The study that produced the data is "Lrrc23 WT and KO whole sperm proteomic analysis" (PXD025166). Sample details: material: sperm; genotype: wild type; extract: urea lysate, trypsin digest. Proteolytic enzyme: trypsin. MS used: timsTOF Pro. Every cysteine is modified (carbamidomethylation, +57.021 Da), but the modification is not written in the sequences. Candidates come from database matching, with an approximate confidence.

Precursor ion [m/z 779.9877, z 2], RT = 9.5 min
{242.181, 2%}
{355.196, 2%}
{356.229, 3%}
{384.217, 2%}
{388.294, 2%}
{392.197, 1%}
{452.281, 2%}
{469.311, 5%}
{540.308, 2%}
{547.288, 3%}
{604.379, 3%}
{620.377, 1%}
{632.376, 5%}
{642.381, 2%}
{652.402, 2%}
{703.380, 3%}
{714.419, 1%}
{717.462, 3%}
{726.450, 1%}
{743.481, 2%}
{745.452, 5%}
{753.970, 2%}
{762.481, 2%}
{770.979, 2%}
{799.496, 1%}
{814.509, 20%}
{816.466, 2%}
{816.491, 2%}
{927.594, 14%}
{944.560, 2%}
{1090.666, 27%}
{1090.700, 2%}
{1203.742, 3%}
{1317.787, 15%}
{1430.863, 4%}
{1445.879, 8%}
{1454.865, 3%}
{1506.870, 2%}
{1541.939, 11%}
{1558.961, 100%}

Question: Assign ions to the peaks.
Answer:
b3	356.229
y3	388.294
b4-NH3	452.281
b4	469.311
a5	604.379
b5	632.376
a6	717.462
y6-NH3	726.450
y6	743.481
b6	745.452
precursor-H2O 2+	770.979
y7	814.509
b7	816.491
y8	927.594
b8	944.560
y9	1090.666
y10	1203.742
y11	1317.787
y12	1445.879
precursor	1558.961

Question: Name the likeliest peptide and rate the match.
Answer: LKNLYLAQNLLKK
Confidence in the match: 0.99

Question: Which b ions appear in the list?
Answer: b3, b4, b5, b6, b7 and b8.

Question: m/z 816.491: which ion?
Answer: At m/z 816.491: b7, corresponding to the first 7 residues (LKNLYLA), charge 1+.

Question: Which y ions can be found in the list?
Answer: y3, y6, y7, y8, y9, y10, y11 and y12.